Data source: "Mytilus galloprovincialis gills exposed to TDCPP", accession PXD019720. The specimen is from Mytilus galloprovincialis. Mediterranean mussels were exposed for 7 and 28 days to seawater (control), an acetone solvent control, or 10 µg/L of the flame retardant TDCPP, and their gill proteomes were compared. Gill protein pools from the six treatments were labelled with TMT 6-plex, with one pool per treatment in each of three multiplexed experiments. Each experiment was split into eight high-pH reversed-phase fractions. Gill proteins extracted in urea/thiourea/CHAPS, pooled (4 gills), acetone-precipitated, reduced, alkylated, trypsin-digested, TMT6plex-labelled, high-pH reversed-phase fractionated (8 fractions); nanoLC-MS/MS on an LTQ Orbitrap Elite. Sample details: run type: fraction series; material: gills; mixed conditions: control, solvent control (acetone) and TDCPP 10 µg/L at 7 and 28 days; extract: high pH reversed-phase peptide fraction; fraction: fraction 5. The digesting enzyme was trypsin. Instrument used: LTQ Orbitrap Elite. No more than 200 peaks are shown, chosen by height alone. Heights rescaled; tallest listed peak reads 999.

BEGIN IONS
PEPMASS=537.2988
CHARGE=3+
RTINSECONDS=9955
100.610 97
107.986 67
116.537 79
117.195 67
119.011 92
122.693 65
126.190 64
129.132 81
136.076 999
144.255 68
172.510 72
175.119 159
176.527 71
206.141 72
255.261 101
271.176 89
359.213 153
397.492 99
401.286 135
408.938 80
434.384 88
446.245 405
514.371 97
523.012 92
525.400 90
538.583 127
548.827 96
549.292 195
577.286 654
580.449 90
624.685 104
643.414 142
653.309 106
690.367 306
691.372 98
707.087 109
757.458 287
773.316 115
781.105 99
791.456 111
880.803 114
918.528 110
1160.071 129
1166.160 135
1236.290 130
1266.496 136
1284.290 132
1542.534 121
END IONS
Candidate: [+229.1629]-ESMLYNELLLR
Confidence: 99%
PTMs: a TMT 6/10/11-plex tag on the N-terminus
Formula: C69[13C]4H121N16[15N]O21S
Theoretical neutral mass: 1608.8748 Da
Share of listed intensity explained: 53%
Backbone bonds with an ion: 9 of 10
Protein: Cilia- and flagella-associated protein 77 (MGAL_10B044027, A0A8B6F8W6)
Precursor neutral mass: 1608.875 Da
Identified fragments: 175.12: y1, 401.29: y3, 514.37: y4, 643.41: y5, 757.46: y6, 359.21: b1, 446.25: b2, 577.29: b3, 690.37: b4, 271.18: y2-NH3, 549.29: a3, 136.08: imm Y, 129.13: tag reporter, 691.37: b4 13C